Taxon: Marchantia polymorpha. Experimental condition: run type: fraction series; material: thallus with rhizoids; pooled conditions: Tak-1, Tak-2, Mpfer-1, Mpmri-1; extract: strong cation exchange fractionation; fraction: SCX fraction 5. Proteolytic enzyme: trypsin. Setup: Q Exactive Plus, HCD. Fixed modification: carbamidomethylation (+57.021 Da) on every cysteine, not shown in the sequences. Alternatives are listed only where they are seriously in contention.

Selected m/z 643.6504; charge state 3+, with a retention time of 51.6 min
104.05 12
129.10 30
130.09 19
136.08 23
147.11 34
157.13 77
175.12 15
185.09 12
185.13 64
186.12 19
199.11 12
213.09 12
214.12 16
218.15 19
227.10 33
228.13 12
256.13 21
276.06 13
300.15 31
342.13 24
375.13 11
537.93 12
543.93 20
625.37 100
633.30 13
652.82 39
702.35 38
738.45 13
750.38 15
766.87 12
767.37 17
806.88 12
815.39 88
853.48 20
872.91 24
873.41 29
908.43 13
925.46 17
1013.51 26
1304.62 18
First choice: LADPEVAGNHSEYQSLAK
Assignment confidence: confident
Modified residues: none; Chemical formula: C83H129N23O30; Mass error: +0.9 ppm; Intensity explained: 70%; Cleavages seen: 9 of 17; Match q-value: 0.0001; Protein match: Prokaryotic-type class I peptide chain release factors domain-containing protein (AXG93_2931s1460, A0A176VWX4); Residues: 96-113; Protein's organism: Marchantia polymorpha; Neutral mass: 1927.929 Da; Order not fixed by the main ion series: A7-H10, S11-L16
Assignments: y1-H2O = 129.10 | y1-NH3 = 130.09 | imm(Y) = 136.08 | y1 = 147.11 | a2 = 157.13 | DP-CO internal = 185.09 | b2 = 185.13 | PE-CO internal = 199.11 | DP internal = 213.09 | y2 = 218.15 | PE internal = 227.10 | VAG internal = 228.13 | b3 = 300.15 | DPE internal = 342.13 | y15^3 = 543.93 | y12^2 = 652.82 | y13^2 = 702.35 | y14^2 = 766.87 | y14^2 isotope = 767.37 | y15-NH3^2 = 806.88 | y15^2 = 815.39 | y16^2 = 872.91 | y16^2 isotope = 873.41 | y17^2 = 908.43 | y8 = 925.46 | y12 = 1304.62